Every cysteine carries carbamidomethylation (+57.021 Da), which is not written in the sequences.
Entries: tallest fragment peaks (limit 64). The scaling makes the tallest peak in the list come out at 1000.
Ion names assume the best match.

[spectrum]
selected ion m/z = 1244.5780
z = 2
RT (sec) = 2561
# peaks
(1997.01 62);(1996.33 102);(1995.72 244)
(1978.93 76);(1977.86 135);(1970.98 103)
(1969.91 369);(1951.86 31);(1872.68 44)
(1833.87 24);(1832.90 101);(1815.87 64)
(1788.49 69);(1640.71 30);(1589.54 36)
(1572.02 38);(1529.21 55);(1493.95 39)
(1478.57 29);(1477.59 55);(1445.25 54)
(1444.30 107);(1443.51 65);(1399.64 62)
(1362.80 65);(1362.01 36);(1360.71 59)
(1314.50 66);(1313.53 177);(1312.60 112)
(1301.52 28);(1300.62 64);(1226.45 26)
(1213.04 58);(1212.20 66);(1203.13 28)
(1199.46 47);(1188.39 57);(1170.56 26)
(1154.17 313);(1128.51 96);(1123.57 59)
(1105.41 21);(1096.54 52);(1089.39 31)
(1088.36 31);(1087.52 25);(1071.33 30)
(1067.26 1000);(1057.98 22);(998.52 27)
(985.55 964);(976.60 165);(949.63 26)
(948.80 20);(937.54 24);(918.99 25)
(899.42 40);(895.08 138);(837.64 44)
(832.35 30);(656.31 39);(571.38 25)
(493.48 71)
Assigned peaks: 656.31 -> y5, 976.60 -> y19-H2O++, 985.55 -> y19++, 1067.26 -> y20++, 1123.57 -> y21++, 1128.51 -> y10, 1154.17 -> b22++, 1170.56 -> b11-H2O, 1199.46 -> y11, 1300.62 -> y12, 1301.52 -> y12 isotope, 1360.71 -> b13, 1832.90 -> b18, 1833.87 -> b18 isotope, 1951.86 -> y19-H2O, 1969.91 -> y19, 1970.98 -> y19 isotope, 1977.86 -> b19-H2O
Interpretation: ELIYPGPFGDVTAGGDKDYPVDY (confident, 99%)
Modifications: none
Elemental formula: C115H162N24O38
Monoisotopic mass: 2487.1482 Da
Precursor mass error: -2.7 ppm
Share of listed intensity explained: 58%
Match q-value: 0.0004
Specificity: one end was not made by the enzyme

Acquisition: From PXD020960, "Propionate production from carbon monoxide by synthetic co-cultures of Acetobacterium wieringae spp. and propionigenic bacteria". Organisms in this study: Acetobacterium wieringae and Anaerotignum neopropionicum DSM 3847. Sample conditions: strain: Acetobacterium wieringae strain JM + Anaerotignum neopropionicum DSM 3847; material: cell pellet; treatment: carbon monoxide with 20 mM acetate; medium: basal medium with 1 mM formate, 0.1 g/L yeast extract, 20 mM acetate, CO/N2/CO2 (50:30:20) headspace; time: day 4; extract: SDS lysate, in-gel trypsin digest; fraction: gel slice 2. Digestion protease: trypsin. The mass spectrometer used was LTQ Orbitrap, with CID as the fragmentation method. The fragment scans are low resolution (about ±0.5 m/z).